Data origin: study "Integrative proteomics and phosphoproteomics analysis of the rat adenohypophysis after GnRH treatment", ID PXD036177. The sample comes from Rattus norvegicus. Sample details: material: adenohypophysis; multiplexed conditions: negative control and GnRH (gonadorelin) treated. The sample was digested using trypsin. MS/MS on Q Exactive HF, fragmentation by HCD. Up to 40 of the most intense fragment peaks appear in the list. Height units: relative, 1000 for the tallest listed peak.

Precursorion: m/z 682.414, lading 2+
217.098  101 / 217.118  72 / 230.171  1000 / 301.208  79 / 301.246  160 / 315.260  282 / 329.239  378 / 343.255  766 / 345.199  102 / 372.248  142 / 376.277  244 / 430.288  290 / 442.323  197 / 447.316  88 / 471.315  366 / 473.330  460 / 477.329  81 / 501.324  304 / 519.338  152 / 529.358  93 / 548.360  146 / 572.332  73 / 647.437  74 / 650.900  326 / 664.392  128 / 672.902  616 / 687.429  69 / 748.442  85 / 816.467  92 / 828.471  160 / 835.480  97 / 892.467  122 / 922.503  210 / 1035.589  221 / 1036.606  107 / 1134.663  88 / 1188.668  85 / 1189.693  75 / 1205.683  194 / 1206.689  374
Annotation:
- y1+ +K[TMT6plex], 376.28
- y2+ +A, 447.32
- y3+ +T, 548.36
- y5+ +AE, 748.44
- y6+ +S, 835.48
- y7+ +S, 922.50
- y8+ +L, 1035.59
- b1+ +[TMT6plex]-V, 329.24
- b2+ +L, 442.32
- b3+ +S, 529.36
- b5+ +SA, 687.43
- b6+ +E, 816.47
- y2-NH3+, 430.29
- a1+, 301.25
- whole tag, 230.17
Ranked matches:
1. [TMT6plex]-VLSSAETAK[TMT6plex] (confidence 99%)
Modifications: a TMT 6/10/11-plex tag on the N-terminus and a TMT 6/10/11-plex tag on K9
Molecular formula: C54[13C]8H108N12[15N]2O19
Matched intensity: 39%
Bonds covered: 8 of 8
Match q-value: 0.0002
Organism: Rattus norvegicus
Neutral mass: 1362.813 Da